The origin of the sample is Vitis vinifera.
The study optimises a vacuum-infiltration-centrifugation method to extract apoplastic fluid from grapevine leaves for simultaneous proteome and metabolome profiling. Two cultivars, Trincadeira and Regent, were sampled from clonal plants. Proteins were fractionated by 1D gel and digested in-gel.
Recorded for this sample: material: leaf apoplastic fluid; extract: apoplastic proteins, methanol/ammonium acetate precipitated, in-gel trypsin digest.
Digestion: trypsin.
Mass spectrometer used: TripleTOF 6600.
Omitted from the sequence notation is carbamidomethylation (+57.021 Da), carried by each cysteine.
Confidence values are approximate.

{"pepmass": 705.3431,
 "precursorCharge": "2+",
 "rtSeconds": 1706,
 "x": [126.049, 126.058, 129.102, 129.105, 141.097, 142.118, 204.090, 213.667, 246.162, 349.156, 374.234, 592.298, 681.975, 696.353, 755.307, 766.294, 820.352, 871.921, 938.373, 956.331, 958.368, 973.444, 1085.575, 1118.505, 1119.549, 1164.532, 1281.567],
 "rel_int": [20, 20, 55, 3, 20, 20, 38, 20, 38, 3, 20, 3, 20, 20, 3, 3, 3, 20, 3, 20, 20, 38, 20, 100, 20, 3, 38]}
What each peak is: 246.162 (y2 +AR); 820.352 (y7); 1118.505 (y11); 1281.567 (y12 +Y); 1164.532 (b11); 696.353 (precursor-18(2+))
Possible sequences: {"KYGLGADNVMDAR": "90%"}
Monoisotopic mass: 1408.6769 Da; Matched intensity: 34%; Bond coverage: 4 of 12; Residues the ladder does not order: G3-A6, D7-D11, A12-R13